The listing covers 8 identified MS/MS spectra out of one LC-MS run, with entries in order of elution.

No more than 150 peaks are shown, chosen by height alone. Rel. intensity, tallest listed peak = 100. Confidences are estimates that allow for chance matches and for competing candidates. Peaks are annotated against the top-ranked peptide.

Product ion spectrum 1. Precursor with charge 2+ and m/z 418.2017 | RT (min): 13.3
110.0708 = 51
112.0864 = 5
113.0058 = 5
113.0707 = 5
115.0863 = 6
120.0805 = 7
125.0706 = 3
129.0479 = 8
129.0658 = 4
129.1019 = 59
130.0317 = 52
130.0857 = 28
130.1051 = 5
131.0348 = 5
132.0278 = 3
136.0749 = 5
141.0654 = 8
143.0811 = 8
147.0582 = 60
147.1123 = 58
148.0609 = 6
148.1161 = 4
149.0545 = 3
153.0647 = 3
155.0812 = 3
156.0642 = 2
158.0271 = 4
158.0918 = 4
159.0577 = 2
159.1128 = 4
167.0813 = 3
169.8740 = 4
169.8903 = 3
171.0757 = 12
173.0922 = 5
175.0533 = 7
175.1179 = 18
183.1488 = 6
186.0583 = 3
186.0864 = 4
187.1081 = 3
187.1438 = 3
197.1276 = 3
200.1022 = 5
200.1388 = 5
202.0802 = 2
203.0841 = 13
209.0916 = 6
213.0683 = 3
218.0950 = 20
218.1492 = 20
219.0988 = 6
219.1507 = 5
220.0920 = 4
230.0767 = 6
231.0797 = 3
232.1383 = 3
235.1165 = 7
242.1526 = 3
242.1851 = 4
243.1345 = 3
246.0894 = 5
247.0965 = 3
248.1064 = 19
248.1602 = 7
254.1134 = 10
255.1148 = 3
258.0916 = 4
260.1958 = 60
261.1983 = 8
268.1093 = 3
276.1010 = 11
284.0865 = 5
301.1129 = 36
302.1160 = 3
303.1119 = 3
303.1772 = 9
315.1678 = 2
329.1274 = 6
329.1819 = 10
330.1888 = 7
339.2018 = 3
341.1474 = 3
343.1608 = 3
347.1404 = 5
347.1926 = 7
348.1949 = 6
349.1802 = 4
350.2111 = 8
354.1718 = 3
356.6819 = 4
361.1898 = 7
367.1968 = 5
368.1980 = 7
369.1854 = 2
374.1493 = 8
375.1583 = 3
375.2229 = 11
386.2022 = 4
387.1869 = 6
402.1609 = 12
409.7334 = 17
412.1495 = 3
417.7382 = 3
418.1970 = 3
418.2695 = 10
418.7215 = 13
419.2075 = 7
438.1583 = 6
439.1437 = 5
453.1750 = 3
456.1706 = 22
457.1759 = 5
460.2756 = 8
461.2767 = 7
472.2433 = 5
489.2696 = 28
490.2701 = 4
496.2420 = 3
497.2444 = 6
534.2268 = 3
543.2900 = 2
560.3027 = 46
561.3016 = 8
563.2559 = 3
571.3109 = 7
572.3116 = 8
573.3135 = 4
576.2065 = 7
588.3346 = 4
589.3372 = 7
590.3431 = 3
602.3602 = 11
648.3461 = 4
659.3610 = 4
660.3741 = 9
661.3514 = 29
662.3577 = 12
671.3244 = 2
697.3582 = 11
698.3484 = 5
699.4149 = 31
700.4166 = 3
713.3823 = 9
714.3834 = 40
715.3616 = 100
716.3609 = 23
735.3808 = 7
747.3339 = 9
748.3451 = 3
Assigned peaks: 260.1958 -> y2, 147.0582 -> a1, 129.1019 -> y1-H2O, 147.1123 -> y1, 560.3027 -> y5, 301.1129 -> int(AND), 661.3514 -> y6, 130.0857 -> y1-NH3, 489.2696 -> y4, 248.1064 -> a2, 402.1609 -> int(TAND), 662.3577 -> y6+i, 276.1010 -> b2, 375.2229 -> y3, 561.3016 -> y5+i, 261.1983 -> y2+i, 576.2065 -> b5, 148.0609 -> a1+i, 329.1274 -> b3-H2O, 472.2433 -> y4-NH3, 347.1404 -> b3, 130.1051 -> y1-H2O+i, 242.1851 -> y2-H2O, 148.1161 -> y1+i, 490.2701 -> y4+i, 258.0916 -> b2-H2O, 343.1608 -> int(NDL), 302.1160 -> int(AND)+i
Best match: C[+71.0371]TANDLK (confidence 90%)

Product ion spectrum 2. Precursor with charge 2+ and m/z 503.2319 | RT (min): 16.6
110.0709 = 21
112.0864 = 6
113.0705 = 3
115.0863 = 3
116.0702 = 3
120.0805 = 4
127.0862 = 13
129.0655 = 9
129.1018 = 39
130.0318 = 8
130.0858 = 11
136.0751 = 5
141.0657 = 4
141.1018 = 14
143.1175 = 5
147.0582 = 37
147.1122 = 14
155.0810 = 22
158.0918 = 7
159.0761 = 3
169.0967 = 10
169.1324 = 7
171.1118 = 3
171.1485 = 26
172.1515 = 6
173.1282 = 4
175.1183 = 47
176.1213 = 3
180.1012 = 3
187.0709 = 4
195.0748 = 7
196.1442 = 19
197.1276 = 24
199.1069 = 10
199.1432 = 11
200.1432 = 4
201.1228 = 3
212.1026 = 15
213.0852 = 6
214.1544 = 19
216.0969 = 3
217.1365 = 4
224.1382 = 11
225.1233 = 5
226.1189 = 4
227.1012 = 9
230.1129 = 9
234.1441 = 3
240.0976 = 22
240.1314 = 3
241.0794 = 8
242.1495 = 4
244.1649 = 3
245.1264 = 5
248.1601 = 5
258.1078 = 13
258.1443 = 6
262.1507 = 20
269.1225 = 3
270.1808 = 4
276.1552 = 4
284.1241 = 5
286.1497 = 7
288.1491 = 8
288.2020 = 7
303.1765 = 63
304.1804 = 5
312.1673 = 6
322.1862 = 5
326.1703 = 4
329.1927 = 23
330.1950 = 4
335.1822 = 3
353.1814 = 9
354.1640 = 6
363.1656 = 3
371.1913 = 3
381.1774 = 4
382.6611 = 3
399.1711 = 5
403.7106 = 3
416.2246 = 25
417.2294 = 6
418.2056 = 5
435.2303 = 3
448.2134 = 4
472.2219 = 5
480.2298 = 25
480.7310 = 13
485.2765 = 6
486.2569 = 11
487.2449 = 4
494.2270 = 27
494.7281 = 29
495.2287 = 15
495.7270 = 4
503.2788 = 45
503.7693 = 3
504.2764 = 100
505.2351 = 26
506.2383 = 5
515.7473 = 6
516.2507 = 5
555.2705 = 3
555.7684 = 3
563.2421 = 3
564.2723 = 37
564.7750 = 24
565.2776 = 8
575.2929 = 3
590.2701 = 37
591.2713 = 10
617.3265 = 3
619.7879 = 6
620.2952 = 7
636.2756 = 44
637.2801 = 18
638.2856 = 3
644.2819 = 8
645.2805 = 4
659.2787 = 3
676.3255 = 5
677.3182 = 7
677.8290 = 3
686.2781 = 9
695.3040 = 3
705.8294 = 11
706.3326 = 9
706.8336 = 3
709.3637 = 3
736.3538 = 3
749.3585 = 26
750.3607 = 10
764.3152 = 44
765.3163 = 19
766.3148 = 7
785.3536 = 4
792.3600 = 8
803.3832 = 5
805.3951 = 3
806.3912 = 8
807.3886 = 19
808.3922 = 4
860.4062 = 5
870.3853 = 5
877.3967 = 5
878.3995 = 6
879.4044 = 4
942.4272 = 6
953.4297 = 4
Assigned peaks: 175.1183 -> y1, 764.3152 -> y6, 590.2701 -> y5, 494.7281 -> precursor-H2O²⁺+i, 494.2270 -> precursor-H2O²⁺, 416.2246 -> y4, 329.1927 -> y3, 765.3163 -> y6+i, 214.1544 -> a2, 495.2287 -> precursor-H2O²⁺+2i, 224.1382 -> b2-H2O, 591.2713 -> y5+i, 766.3148 -> y6+2i, 158.0918 -> y1-NH3, 312.1673 -> y3-NH3, 417.2294 -> y4+i, 112.0864 -> imm. R-NH3, 877.3967 -> y7, 225.1233 -> b2-NH3, 399.1711 -> b3-NH3, 242.1495 -> b2, 495.7270 -> precursor-H2O²⁺+3i, 330.1950 -> y3+i, 176.1213 -> y1+i, 382.6611 -> y6²⁺
Best match: QLC[+71.0371]C[+71.0371]SPGR (confidence 90%)

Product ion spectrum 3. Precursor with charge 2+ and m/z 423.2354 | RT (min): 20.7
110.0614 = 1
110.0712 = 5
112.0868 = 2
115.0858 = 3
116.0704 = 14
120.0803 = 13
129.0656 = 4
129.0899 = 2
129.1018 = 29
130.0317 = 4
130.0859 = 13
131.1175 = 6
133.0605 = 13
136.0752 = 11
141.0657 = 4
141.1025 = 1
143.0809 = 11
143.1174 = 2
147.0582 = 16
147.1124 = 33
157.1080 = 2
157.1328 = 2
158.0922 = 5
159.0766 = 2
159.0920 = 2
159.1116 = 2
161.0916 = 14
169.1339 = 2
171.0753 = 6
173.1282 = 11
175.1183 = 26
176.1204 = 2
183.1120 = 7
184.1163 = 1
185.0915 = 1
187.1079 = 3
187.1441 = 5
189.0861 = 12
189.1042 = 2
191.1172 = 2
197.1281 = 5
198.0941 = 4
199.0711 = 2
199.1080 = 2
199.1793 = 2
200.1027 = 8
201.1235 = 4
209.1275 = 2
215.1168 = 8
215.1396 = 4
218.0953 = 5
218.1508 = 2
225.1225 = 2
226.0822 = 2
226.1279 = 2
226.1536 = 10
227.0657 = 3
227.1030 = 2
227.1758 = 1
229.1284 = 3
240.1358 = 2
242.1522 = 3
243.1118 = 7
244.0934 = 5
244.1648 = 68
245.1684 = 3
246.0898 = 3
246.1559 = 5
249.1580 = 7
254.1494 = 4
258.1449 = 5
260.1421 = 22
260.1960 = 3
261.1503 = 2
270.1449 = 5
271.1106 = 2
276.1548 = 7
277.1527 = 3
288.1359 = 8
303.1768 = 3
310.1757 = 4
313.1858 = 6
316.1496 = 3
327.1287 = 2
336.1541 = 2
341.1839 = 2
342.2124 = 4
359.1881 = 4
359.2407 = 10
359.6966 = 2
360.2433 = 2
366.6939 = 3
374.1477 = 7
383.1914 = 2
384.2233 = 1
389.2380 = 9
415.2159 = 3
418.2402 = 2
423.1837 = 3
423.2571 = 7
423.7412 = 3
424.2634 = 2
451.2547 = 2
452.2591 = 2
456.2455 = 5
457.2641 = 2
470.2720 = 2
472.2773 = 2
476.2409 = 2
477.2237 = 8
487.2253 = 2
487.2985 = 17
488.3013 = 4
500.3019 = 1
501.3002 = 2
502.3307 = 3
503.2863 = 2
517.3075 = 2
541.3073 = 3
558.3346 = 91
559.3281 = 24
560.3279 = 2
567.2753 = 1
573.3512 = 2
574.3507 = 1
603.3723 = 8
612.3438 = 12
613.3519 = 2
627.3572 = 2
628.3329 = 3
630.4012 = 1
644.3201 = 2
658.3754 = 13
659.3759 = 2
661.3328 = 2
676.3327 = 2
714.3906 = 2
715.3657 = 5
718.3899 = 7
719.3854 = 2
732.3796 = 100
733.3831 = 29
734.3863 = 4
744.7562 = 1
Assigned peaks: 732.3796 -> y6, 558.3346 -> y5, 733.3831 -> y6+i, 175.1183 -> y1, 260.1421 -> a2, 487.2985 -> y4, 359.2407 -> y3, 288.1359 -> b2, 374.1477 -> int(C[+71.0371]AQ), 313.1858 -> int(AQL), 246.1559 -> y2, 158.0922 -> y1-NH3, 734.3863 -> y6+2i, 342.2124 -> y3-NH3, 488.3013 -> y4+i, 229.1284 -> y2-NH3, 366.6939 -> y6²⁺, 541.3073 -> y5-NH3, 470.2720 -> y4-NH3, 176.1204 -> y1+i, 157.1080 -> y1-H2O, 360.2433 -> y3+i, 112.0868 -> imm. R-NH3, 384.2233 -> int(AQLA)
Best match: IC[+71.0371]AQLAR (confidence 90%)

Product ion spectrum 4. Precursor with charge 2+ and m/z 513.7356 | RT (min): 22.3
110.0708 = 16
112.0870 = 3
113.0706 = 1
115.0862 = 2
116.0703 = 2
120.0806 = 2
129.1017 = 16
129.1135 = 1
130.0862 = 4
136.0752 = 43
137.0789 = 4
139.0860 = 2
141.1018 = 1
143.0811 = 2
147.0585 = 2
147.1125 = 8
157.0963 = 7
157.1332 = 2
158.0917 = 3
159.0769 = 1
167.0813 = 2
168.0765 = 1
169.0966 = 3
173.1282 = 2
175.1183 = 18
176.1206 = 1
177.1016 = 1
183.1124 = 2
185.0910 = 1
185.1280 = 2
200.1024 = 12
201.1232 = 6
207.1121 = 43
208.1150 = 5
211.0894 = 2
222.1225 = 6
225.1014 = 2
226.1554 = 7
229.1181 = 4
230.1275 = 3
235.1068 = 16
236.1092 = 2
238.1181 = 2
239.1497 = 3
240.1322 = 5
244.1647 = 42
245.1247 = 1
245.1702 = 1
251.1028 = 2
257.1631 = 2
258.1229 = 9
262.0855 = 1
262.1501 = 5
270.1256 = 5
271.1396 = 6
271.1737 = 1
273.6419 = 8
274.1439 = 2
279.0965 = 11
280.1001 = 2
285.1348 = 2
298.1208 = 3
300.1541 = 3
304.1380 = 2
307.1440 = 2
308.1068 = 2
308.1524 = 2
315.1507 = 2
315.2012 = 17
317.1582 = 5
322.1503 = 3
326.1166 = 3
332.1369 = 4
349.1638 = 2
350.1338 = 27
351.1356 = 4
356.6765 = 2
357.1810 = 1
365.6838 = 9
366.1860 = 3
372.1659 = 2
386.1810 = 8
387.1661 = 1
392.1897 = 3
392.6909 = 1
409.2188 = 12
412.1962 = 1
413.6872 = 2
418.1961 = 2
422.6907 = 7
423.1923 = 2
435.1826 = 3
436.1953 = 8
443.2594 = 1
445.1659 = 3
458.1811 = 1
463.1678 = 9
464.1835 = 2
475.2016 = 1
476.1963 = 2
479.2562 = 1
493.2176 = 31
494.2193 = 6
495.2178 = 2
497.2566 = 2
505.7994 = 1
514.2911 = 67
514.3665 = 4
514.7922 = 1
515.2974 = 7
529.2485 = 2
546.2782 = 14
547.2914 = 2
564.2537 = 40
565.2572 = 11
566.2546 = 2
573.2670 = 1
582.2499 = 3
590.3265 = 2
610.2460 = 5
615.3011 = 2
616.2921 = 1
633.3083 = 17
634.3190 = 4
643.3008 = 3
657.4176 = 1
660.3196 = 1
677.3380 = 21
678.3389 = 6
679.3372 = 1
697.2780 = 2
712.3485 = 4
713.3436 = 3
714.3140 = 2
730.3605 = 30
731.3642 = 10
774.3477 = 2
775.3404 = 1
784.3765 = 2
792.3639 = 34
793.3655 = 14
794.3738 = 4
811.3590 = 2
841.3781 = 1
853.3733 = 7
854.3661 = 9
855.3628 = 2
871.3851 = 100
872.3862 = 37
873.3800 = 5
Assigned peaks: 207.1121 -> a2, 136.0752 -> imm. Y, 564.2537 -> y5, 792.3639 -> y7, 493.2176 -> y4, 350.1338 -> b3, 677.3380 -> y6, 175.1183 -> y1, 235.1068 -> b2, 793.3655 -> y7+i, 565.2572 -> y5+i, 436.1953 -> y3, 678.3389 -> y6+i, 494.2193 -> y4+i, 208.1150 -> a2+i, 351.1356 -> b3+i, 332.1369 -> y2-NH3, 794.3738 -> y7+2i, 137.0789 -> imm. Y+i, 300.1541 -> int(DLA), 158.0917 -> y1-NH3, 112.0870 -> imm. R-NH3, 495.2178 -> y4+2i, 774.3477 -> y7-H2O, 236.1092 -> b2+i, 349.1638 -> y2, 475.2016 -> y4-H2O, 129.1135 -> imm. R, 775.3404 -> y7-NH3, 176.1206 -> y1+i, 573.2670 -> b6-H2O, 679.3372 -> y6+2i
Best match: AYDLAGSC[+71.0371]R (confidence 90%)

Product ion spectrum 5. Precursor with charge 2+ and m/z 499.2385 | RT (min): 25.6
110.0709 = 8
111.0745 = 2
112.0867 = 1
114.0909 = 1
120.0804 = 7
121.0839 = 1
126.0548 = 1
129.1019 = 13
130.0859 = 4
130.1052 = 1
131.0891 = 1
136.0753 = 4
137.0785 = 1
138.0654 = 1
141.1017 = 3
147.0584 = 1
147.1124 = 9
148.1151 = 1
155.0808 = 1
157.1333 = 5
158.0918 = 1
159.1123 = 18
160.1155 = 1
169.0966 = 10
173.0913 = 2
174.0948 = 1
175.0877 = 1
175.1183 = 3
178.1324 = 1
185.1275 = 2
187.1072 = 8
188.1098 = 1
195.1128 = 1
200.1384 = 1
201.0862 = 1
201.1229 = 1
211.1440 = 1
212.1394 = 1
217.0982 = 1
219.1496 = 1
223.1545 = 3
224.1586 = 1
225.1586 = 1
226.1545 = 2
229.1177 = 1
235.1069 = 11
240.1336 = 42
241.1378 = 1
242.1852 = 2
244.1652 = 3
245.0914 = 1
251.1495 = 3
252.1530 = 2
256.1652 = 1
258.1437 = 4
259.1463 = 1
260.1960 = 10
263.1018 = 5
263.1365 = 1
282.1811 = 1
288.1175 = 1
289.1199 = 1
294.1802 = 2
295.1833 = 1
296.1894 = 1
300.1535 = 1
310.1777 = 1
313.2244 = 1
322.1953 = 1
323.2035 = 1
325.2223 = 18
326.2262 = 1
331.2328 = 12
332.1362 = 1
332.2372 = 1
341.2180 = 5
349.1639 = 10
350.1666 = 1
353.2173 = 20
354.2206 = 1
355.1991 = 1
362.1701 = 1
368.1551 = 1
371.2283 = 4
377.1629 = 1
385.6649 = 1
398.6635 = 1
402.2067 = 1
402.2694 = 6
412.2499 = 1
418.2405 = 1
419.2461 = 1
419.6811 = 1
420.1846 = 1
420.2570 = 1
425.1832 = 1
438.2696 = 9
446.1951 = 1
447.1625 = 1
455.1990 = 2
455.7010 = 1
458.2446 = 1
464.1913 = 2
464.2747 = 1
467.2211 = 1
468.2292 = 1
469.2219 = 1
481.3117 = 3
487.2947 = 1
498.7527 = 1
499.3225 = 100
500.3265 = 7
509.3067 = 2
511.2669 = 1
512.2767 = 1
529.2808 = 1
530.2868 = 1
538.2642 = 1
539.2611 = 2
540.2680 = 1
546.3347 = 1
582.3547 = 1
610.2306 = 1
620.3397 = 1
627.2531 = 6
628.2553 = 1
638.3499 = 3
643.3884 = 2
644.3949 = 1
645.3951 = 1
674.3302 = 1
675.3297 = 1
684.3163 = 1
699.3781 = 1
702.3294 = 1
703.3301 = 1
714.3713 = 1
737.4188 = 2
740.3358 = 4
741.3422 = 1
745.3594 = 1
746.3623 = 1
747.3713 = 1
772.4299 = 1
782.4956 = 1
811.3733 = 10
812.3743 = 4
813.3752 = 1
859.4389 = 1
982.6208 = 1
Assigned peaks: 240.1336 -> b3-H2O, 353.2173 -> b4-H2O, 159.1123 -> a2, 811.3733 -> y6, 169.0966 -> b2-H2O, 349.1639 -> y2, 187.1072 -> b2, 627.2531 -> y4, 157.1333 -> int(AL-CO), 740.3358 -> y5, 136.0753 -> imm. Y, 258.1437 -> b3, 371.2283 -> b4, 812.3743 -> y6+i, 175.1183 -> y1, 464.1913 -> y3, 185.1275 -> int(AL), 628.2553 -> y4+i, 741.3422 -> y5+i, 241.1378 -> b3-H2O+i, 332.1362 -> y2-NH3, 350.1666 -> y2+i, 137.0785 -> imm. Y+i, 160.1155 -> a2+i, 813.3752 -> y6+2i, 259.1463 -> b3+i, 610.2306 -> y4-NH3, 354.2206 -> b4-H2O+i, 188.1098 -> b2+i, 112.0867 -> imm. R-NH3, 447.1625 -> y3-NH3, 158.0918 -> y1-NH3
Best match: SVALYDC[+71.0371]R (confidence 90%)

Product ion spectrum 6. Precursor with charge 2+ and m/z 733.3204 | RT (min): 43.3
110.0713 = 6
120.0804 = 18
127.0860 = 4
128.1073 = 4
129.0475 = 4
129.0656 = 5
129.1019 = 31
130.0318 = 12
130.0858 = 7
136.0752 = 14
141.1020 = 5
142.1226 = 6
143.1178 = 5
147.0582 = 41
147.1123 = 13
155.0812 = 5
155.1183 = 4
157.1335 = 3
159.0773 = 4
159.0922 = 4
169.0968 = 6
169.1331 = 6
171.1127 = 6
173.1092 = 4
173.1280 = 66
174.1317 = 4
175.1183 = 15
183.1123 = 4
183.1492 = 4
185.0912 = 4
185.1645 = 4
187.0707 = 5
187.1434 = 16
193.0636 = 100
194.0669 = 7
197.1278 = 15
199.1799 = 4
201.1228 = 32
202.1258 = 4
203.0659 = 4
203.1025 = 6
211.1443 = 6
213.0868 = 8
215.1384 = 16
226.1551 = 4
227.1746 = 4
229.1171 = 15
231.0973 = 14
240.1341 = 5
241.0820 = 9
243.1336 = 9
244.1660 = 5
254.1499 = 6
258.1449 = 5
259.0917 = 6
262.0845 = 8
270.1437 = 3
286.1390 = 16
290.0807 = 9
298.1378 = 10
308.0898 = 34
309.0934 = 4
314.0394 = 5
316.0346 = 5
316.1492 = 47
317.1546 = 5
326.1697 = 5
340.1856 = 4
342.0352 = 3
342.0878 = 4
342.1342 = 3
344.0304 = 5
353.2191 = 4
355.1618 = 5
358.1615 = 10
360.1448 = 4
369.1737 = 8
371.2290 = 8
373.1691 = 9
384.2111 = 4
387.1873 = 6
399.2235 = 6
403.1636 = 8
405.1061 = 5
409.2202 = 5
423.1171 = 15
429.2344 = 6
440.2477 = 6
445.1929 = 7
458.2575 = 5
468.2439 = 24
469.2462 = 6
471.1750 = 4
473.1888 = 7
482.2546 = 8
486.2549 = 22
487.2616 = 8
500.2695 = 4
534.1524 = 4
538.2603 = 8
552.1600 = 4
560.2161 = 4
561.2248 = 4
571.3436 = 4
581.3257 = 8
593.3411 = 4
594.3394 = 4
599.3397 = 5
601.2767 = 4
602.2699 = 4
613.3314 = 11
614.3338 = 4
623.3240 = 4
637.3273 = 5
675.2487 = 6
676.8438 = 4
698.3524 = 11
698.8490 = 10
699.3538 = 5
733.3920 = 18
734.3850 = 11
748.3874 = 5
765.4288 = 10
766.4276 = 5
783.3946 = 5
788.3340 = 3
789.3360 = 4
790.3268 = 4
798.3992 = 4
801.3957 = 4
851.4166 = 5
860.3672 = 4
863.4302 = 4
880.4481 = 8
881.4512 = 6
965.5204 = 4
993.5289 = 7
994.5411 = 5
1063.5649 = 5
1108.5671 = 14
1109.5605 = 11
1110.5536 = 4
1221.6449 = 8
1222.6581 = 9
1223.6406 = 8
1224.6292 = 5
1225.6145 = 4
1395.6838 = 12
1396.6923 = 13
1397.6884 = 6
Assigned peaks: 193.0636 -> y1, 173.1280 -> a2, 316.1492 -> b3, 308.0898 -> y2, 201.1228 -> b2, 468.2439 -> b5-H2O, 486.2549 -> b5, 286.1390 -> int(DLG), 423.1171 -> y3, 358.1615 -> int(DLE), 298.1378 -> b3-H2O, 290.0807 -> y2-H2O, 373.1691 -> int(GISD), 371.2290 -> int(LGIS), 487.2616 -> b5+i, 581.3257 -> b6-H2O, 473.1888 -> int(DLED), 194.0669 -> y1+i, 445.1929 -> int(SDLE), 469.2462 -> b5-H2O+i, 399.2235 -> int(DLGI), 429.2344 -> b4, 458.2575 -> a5, 258.1449 -> int(GIS), 405.1061 -> y3-H2O, 599.3397 -> b6, 240.1341 -> int(GIS-H2O), 317.1546 -> b3+i, 202.1258 -> b2+i, 183.1123 -> b2-H2O, 309.0934 -> y2+i, 571.3436 -> a6, 801.3957 -> b8, 174.1317 -> a2+i, 552.1600 -> y4, 534.1524 -> y4-H2O
Best match: TVDLGISDLEDDC[+71.0371] (confidence 90%)

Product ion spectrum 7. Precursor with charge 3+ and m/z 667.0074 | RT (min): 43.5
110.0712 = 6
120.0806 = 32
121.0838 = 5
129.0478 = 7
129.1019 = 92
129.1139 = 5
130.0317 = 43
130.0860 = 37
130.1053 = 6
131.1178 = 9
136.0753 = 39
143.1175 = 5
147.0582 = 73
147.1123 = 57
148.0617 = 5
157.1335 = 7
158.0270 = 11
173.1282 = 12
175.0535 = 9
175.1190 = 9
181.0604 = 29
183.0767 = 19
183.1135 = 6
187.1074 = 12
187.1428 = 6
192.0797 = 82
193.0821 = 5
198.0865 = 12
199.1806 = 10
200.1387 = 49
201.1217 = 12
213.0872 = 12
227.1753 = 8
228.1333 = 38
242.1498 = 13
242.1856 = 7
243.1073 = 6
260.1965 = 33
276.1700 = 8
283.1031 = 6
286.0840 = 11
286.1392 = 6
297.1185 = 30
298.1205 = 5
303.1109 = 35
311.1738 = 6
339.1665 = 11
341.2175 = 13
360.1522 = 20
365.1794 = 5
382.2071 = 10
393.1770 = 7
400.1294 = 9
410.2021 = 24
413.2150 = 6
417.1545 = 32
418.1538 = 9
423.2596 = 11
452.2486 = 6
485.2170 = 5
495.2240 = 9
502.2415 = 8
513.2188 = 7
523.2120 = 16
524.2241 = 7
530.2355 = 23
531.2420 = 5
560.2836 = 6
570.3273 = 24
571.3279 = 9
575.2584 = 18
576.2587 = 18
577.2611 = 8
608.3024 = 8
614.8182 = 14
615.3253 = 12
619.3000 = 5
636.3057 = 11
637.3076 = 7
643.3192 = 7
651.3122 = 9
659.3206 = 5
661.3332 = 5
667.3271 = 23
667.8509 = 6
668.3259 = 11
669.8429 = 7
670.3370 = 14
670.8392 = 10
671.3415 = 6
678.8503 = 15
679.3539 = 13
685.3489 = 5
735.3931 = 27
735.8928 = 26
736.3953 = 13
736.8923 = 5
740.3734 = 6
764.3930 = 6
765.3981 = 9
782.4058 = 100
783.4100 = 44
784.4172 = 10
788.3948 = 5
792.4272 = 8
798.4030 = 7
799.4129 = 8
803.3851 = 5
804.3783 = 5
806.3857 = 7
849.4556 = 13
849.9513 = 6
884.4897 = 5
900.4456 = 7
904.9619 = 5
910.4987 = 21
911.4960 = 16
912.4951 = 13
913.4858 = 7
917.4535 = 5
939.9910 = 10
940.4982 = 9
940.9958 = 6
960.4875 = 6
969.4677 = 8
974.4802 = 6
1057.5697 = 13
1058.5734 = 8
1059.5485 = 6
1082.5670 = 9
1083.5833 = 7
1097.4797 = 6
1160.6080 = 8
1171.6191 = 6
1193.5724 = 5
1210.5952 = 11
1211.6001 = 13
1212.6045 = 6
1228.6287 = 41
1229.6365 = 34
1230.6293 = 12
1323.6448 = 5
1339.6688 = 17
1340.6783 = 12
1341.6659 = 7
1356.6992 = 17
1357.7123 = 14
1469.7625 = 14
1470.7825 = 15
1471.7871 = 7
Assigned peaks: 782.4058 -> y6, 129.1019 -> y1-H2O, 147.0582 -> a1, 147.1123 -> y1, 200.1387 -> int(NI-CO), 783.4100 -> y6+i, 1228.6287 -> y10, 136.0753 -> imm. Y, 228.1333 -> int(NI), 130.0860 -> y1-NH3, 303.1109 -> b2, 1229.6365 -> y10+i, 260.1965 -> y2, 417.1545 -> b3, 120.0806 -> imm. F, 735.3931 -> y12²⁺, 735.8928 -> y12²⁺+i, 570.3273 -> y4, 530.2355 -> b4, 910.4987 -> y7, 360.1522 -> int(PDF), 1339.6688 -> y11-NH3, 1356.6992 -> y11, 911.4960 -> y7+i, 678.8503 -> y11²⁺, 670.3370 -> y11-NH3²⁺, 1469.7625 -> y12, 614.8182 -> y10²⁺, 1357.7123 -> y11+i, 242.1498 -> int(LQ), 736.3953 -> y12²⁺+2i, 1057.5697 -> y8, 679.3539 -> y11²⁺+i, 1211.6001 -> y10-NH3, 341.2175 -> int(NIL), 912.4951 -> y7+2i, 1230.6293 -> y10+2i, 213.0872 -> int(PD), 1340.6783 -> y11-NH3+i, 615.3253 -> a5, 286.0840 -> b2-NH3, 636.3057 -> int(PDFYL), 423.2596 -> y3, 784.4172 -> y6+2i, 199.1806 -> int(IL-CO), 670.8392 -> y11-NH3²⁺+i, 571.3279 -> y4+i, 400.1294 -> b3-NH3, 418.1538 -> b3+i, 276.1700 -> int(FK), 1058.5734 -> y8+i, 227.1753 -> int(IL), 502.2415 -> a4, 242.1856 -> y2-H2O, 513.2188 -> b4-NH3, 643.3192 -> b5, 669.8429 -> y11-H2O²⁺, 637.3076 -> int(PDFYL)+i, 1171.6191 -> y9, 764.3930 -> y6-H2O, 671.3415 -> y11-NH3²⁺+2i, 1212.6045 -> y10-NH3+i, 243.1073 -> int(QN), 413.2150 -> int(LQGN), 736.8923 -> y12²⁺+3i, 121.0838 -> imm. F+i, 685.3489 -> y5, 148.0617 -> a1+i, 531.2420 -> b4+i, 661.3332 -> precursor-NH3³⁺
Best match: C[+71.0371]QNILQGNFKPDFYLK (confidence 90%)

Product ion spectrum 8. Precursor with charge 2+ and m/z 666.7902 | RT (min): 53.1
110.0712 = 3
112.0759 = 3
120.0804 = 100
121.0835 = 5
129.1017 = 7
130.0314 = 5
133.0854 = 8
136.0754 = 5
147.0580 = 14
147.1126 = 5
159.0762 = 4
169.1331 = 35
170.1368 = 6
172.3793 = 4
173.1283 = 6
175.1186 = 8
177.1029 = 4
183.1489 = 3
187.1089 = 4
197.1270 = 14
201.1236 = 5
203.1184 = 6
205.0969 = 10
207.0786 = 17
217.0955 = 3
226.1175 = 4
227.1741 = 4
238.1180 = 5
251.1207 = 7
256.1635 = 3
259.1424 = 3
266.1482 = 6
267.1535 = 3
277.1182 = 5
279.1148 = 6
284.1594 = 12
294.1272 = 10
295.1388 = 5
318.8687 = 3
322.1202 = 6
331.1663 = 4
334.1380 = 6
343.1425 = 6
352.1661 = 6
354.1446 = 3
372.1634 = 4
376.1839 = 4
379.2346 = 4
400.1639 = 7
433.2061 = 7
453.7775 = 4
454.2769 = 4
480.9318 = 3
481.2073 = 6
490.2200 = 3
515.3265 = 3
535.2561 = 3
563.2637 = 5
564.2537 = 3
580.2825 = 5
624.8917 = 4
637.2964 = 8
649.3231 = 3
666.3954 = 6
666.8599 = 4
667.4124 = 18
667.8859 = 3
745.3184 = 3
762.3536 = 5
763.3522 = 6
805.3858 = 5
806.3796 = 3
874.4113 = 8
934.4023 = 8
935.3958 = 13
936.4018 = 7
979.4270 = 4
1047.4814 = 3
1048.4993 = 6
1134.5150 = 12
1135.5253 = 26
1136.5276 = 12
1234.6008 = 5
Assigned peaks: 120.0804 -> imm. F, 207.0786 -> y2, 205.0969 -> b2, 637.2964 -> b6, 433.2061 -> int(GFEV), 400.1639 -> int(GPAC[+71.0371]), 352.1661 -> b3, 334.1380 -> int(GFE), 343.1425 -> int(PAC[+71.0371]), 481.2073 -> b4, 805.3858 -> b8, 121.0835 -> imm. F+i, 580.2825 -> b5, 376.1839 -> int(FEV), 226.1175 -> int(GPA), 979.4270 -> b9, 177.1029 -> a2, 354.1446 -> y3
Best match: FGFEVGPAC[+71.0371]FMG (confidence 90%)

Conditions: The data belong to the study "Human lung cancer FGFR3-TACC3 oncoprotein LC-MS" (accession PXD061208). Species of origin: Homo sapiens. Sample conditions: strain: A549; material: cell lysate immunoprecipitate; genotype: FGFR3 overexpression; extract: anti-FLAG immunoprecipitation. Protease: trypsin. Instrument = Orbitrap Exploris 480; fragmentation = HCD.